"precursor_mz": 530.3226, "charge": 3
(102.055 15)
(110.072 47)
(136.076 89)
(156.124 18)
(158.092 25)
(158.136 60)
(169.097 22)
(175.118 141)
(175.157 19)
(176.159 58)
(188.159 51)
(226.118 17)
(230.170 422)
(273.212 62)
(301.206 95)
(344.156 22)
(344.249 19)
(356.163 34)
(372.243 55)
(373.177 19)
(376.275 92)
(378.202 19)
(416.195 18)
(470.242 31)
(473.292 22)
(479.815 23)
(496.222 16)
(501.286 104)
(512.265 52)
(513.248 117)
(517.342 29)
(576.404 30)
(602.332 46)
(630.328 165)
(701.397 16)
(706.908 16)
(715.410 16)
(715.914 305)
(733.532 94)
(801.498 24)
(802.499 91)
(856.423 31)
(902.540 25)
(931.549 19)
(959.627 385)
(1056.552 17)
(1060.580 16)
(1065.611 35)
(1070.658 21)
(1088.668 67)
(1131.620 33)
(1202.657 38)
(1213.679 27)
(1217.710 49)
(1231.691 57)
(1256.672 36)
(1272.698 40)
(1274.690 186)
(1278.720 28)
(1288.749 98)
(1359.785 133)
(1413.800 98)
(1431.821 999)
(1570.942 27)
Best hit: [TMT6plex]-AAEEPEK[TMT6plex]K[TMT6plex] (high, 99%)
Modified residues: a TMT 6/10/11-plex tag on the N-terminus, a TMT 6/10/11-plex tag on K7 and a TMT 6/10/11-plex tag on K8 | Theoretical neutral mass: 1587.9441 Da | Share of listed intensity explained: 37% | Backbone bonds with an ion: 6 of 7 | Source protein: Uncharacterized protein (NEMVEDRAFT_v1g247335, A7STM9) | Location: 30-37 | Organism: Nematostella vectensis | Residues the ladder does not order: P5-E6
Identified fragments:
- 376.275: y1+
- 733.532: y2+
- 959.627: y4+
- 1088.668: y5+
- 1217.710: y6+
- 1288.749: y7+
- 301.206: b1+
- 372.243: b2+
- 501.286: b3+
- 630.328: b4+
- 856.423: b6+
- 1213.679: b7+
- 1070.658: y5-H2O+
- 273.212: a1+
- 344.249: a2+
- 473.292: a3+
- 602.332: a4+
- 102.055: imm. E
- 230.170: intact tag

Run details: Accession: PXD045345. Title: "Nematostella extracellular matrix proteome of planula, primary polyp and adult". This one is from Nematostella vectensis. The protein sample was treated with trypsin for digestion. Instrument used: Q Exactive.